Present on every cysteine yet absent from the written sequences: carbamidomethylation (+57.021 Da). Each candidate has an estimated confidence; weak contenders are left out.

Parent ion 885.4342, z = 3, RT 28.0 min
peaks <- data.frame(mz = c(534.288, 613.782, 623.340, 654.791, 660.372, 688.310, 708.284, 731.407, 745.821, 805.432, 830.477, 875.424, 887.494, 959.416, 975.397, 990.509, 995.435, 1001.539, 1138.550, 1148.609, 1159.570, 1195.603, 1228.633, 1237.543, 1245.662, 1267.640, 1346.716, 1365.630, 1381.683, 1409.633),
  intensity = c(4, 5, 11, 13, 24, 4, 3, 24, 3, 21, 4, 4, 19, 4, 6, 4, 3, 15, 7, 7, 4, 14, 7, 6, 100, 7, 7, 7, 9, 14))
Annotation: y6 (660.372); y7 +A (731.407); y8 +V (830.477); y9 +G (887.494); y10 +N (1001.539); y11 +F (1148.609); y12 +P (1245.662); y12^2 (623.340); y13 +T (1346.716); b6 (708.284); b9 +STV (995.435); b11 +QN (1237.543); b12^2 +A (654.791); b13 +T (1409.633); y12-17 (1228.633)
Possible peptides:
1) (ac)-SSTKDM(ox)STVQNATPFNGVAPSTTVR 0.90
Theoretical neutral mass: 2653.2654 Da | Precursor mass error: +5.8 ppm | Matched intensity: 71% | Backbone bonds with an ion: 11 of 24 | Order taken from the database: S1-M6, S7-V9, Q10-N11, P20-R25

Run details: Biological source: Arabidopsis thaliana. Sample details: material: rosette leaf, StrepTactin affinity eluate. The digestion used trypsin. Tandem mass spectra were obtained on Q Exactive.